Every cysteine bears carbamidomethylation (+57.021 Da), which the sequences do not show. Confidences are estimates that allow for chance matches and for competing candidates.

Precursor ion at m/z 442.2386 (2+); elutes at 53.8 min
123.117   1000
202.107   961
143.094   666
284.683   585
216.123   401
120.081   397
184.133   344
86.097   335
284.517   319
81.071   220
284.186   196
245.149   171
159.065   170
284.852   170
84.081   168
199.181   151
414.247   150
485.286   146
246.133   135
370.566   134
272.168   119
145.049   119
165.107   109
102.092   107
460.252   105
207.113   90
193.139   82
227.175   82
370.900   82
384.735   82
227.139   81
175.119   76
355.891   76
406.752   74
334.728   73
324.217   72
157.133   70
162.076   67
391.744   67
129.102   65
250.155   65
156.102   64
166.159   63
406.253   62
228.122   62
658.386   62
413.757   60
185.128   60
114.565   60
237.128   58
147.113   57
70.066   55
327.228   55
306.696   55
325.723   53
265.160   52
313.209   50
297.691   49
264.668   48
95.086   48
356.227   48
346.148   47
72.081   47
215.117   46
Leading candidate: FSLM[Oxidation]TLR
Confidence: 0.30
Next best: FSIM[Oxidation]TLR (0.30); anything else (0.40)
The I/L forms fit the peaks equally well.
Precursor neutral mass: 882.463 Da
Peak identities, taking the likeliest candidate: 120.081 [immonium F], 86.097 [immonium L/I], 207.113 [a2], 175.119 [y1]

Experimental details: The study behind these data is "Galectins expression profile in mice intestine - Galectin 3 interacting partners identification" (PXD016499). organism=Mus musculus. Recorded for this sample: strain: C57BL/6; material: jejunum enterocytes. Digestion enzyme: trypsin. Fragmentation type: HCD.